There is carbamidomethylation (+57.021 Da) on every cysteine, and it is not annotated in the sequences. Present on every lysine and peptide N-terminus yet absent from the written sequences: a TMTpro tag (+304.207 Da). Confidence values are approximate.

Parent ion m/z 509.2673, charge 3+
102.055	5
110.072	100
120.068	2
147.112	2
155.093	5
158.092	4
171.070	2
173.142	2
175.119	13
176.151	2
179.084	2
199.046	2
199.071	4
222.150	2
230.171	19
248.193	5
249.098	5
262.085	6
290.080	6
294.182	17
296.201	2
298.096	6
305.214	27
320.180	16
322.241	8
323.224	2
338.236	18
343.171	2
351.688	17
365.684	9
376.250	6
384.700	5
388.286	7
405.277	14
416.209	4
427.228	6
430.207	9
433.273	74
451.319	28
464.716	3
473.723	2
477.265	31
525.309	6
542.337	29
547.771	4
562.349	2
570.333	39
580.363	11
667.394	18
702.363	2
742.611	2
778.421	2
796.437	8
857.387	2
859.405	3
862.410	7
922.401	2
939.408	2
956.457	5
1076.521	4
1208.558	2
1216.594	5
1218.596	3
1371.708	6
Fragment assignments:
y1	451.319
y2	580.363
y3	667.394
y4	796.437
b1	433.273
b2	570.333
b3^2	365.684
b4	859.405
b4^2	430.207
b5^2	473.723
y2-H2O	562.349
y4-H2O	778.421
b5-H2O^2	464.716
a1	405.277
a2	542.337
a3	702.363
internal CE-CO	262.085
internal CE	290.080
internal HC	298.096
imm. E	102.055
imm. H	110.072
cleaved tag	305.214
Sequence: QHCESEK [99%]
PTMs: only the fixed ones | Molecular formula: C51[13C]14H106N14[15N]4O21S | Intensity explained: 61% | Bonds covered: 6 of 6 | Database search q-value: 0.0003 | From protein: Breast cancer metastasis-suppressor 1-like protein (BRMS1L, Q5PSV4) | Residues: 144-150 | Taxon: Homo sapiens | Precursor neutral mass: 1524.780 Da | Order not fixed by the main ion series: none

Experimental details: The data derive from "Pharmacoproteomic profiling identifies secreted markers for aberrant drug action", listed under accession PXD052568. Biological source: Homo sapiens. Recorded for this sample: strain: HepaRG. The proteins were cleaved with trypsin.